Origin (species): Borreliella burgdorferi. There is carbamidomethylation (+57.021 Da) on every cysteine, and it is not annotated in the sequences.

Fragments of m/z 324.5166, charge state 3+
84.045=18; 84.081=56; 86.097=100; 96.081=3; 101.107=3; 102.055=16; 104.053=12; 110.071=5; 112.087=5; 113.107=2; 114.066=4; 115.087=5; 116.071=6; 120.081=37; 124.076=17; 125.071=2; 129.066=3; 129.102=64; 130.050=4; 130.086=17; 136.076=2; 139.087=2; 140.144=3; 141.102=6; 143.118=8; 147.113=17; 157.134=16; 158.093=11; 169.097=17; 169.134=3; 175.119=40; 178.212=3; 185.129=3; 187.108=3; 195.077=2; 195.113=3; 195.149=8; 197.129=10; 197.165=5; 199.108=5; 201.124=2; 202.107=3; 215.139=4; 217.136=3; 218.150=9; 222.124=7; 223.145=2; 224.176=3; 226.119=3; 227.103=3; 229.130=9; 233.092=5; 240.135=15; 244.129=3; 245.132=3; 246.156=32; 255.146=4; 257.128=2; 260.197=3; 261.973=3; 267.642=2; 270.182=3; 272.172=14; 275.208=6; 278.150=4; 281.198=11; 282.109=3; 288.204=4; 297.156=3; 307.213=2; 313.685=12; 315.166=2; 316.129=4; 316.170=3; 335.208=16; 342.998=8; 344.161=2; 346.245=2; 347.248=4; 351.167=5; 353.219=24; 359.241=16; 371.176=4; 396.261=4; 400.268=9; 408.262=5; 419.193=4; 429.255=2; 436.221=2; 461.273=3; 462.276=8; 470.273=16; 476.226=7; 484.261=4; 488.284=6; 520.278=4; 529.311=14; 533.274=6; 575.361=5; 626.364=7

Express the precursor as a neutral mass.
The value is 970.528 Da, the product of (m/z − 1.00728) and 3.

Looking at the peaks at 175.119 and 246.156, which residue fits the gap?
The gap equals 71.037 and corresponds to alanine (A), which has a residue mass of 71.037.

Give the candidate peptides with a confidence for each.
#1 (-18.01)-EKLMEIAR 0.99

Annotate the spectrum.
y1 (175.119), y2 (246.156), y3 (359.241), y4 (488.284), b2 (240.135), b3 (353.219), b4 (484.261), y1-NH3 (158.093), y2-NH3 (229.130), y4-H2O (470.273), b2-H2O (222.124), b3-H2O (335.208), a1 (84.045), immonium K-NH3 (84.081), immonium L/I (86.097), immonium K (101.107), immonium E (102.055), immonium M (104.053), immonium R-NH3 (112.087)

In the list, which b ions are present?
b2, b3 and b4.

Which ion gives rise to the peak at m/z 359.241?
The annotation at m/z 359.241 is y3, which stands for the last 3 residues (IAR), charge 1+.